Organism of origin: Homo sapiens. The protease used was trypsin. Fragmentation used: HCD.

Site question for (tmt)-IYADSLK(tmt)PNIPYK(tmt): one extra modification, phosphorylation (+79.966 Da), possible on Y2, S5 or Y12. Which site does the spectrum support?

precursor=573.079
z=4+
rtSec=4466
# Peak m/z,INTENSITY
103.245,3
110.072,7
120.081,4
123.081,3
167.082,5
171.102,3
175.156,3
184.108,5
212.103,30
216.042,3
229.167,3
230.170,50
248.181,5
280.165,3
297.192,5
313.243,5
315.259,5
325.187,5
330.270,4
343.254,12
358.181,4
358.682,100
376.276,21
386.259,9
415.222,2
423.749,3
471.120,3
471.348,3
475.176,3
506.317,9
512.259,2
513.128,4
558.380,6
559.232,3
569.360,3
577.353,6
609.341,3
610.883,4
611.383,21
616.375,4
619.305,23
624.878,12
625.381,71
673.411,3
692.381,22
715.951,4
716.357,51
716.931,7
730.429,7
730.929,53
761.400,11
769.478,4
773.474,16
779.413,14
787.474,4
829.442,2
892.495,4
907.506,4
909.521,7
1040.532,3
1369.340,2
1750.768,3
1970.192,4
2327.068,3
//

The evidence from y3++ at 358.682, b7++ at 625.381 and b9++ at 730.929 fits Y12 and not S5. Looking at y3++ at 358.682, b7++ at 625.381 and b9++ at 730.929, the match is with Y12, not with Y2. (tmt)-IYADSLK(tmt)PNIPY(ph)K(tmt), modified at Y12.

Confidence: confident
Identified fragments: [(376.28, "y1"), (619.31, "y2"), (716.36, "y3"), (358.68, "y3++"), (829.44, "y4"), (415.22, "y4++"), (1040.53, "y6"), (343.25, "b1"), (506.32, "b2"), (577.35, "b3"), (692.38, "b4"), (779.41, "b5"), (892.50, "b6"), (625.38, "b7++"), (730.93, "b9++"), (787.47, "b10++"), (512.26, "y6-NH3++"), (761.40, "b5-H2O"), (616.38, "b7-H2O++"), (315.26, "a1"), (184.11, "internal-PN-CO"), (212.10, "internal-PN"), (325.19, "internal-PNI"), (471.35, "internal-LK(tmt)"), (558.38, "internal-SLK(tmt)"), (569.36, "internal-K(tmt)PN"), (673.41, "internal-DSLK(tmt)"), (216.04, "imm Y(ph)"), (230.17, "cleaved tag")]